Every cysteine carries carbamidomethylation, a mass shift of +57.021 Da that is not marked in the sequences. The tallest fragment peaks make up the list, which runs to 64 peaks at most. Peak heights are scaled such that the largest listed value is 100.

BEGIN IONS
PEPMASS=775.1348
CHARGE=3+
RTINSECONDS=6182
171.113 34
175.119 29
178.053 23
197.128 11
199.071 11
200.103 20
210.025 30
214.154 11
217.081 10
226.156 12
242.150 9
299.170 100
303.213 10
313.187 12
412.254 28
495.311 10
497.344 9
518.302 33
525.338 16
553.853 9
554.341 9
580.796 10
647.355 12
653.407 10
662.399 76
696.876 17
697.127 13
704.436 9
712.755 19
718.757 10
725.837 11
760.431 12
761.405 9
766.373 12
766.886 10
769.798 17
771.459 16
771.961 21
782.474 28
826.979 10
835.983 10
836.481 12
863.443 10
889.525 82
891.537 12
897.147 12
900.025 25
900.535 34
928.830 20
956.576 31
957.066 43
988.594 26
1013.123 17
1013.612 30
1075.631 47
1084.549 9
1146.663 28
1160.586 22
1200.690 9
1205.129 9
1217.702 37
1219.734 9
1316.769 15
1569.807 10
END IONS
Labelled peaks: 171.113 = b2; 175.119 = y1; 200.103 = internal AQ; 214.154 = internal QI-CO; 226.156 = internal PK; 242.150 = internal QI; 299.170 = b3; 303.213 = y2; 313.187 = internal AQI; 412.254 = b4; 495.311 = b9-H2O++; 497.344 = a5; 525.338 = b5; 553.853 = b10++; 662.399 = y5; 771.459 = y14++; 771.961 = y14++ isotope; 782.474 = b7; 826.979 = y15-H2O++; 835.983 = y15++; 836.481 = y15++ isotope; 889.525 = y7; 900.025 = y16++; 956.576 = y17++; 988.594 = y8; 1013.123 = y18++; 1075.631 = y9; 1146.663 = y10; 1200.690 = y11-NH3; 1217.702 = y11; 1316.769 = y12
Interpretation: VAQILKEPKVAASVLNPYVKR [confident, 99%]
Molecular formula: C107H183N29O28
Monoisotopic mass: 2322.3787 Da
Precursor error: +1.6 ppm
Matched intensity: 61%
Bonds covered: 15 of 20
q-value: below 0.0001
Species: Homo sapiens
Neutral mass: 2322.383 Da

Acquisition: Species in the dataset: Homo sapiens and Mus musculus. Digestion: trypsin. Acquisition instrument: Q Exactive.